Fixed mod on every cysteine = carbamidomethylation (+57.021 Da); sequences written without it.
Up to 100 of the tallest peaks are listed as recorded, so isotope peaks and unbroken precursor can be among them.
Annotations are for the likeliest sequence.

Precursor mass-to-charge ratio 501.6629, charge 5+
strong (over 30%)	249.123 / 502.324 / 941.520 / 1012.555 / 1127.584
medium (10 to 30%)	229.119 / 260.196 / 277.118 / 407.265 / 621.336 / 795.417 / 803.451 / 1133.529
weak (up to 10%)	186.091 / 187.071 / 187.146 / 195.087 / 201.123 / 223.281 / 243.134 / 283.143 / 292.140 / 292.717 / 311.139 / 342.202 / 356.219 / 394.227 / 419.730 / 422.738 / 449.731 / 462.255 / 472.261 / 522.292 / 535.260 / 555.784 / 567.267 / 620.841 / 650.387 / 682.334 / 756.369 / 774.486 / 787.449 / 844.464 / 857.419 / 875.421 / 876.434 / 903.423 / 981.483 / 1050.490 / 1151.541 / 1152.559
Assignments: 260.196 is y2; 407.265 is y3; 522.292 is y4; 650.387 is y5; 787.449 is y6; 394.227 is y6^2+; 844.464 is y7; 422.738 is y7^2+; 941.520 is y8; 1012.555 is y9; 1127.584 is y10; 620.841 is y11^2+; 277.118 is b2; 903.423 is b7; 1050.490 is b8; 1151.541 is b9; 462.255 is y8-H2O^2+; 555.784 is y10-NH3^2+; 1133.529 is b9-H2O; 567.267 is b9-H2O^2+; 249.123 is a2; 187.071 is internal DA; 195.087 is internal GH; 201.123 is internal ID-CO; 229.119 is internal ID; 283.143 is internal YF-CO; 292.140 is internal PGH; 311.139 is internal YF; 342.202 is internal LID; 535.260 is internal PGHKD; 682.334 is internal PGHKDF
Call: FETSKYFFTLIDAPGHKDFIK
Certainty: firm, 99%
Close rivals: none in contention
PTMs: none; Calculated mass: 2503.2787 Da; Bond coverage: 14 of 20; Species: Nitrososphaera viennensis; Stretches of unproven order: F1-E2, T3-F7, I20-K21

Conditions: Organism: Nitrososphaera viennensis EN76. Sample details: strain: EN76; material: cells; treatment: copper limitation (TETA chelator); time: 13 days; extract: TRIzol protein extract. The protease used was trypsin. Instrument: Q Exactive Plus. The software merged each recognised isotope cluster into one peak at charge 1.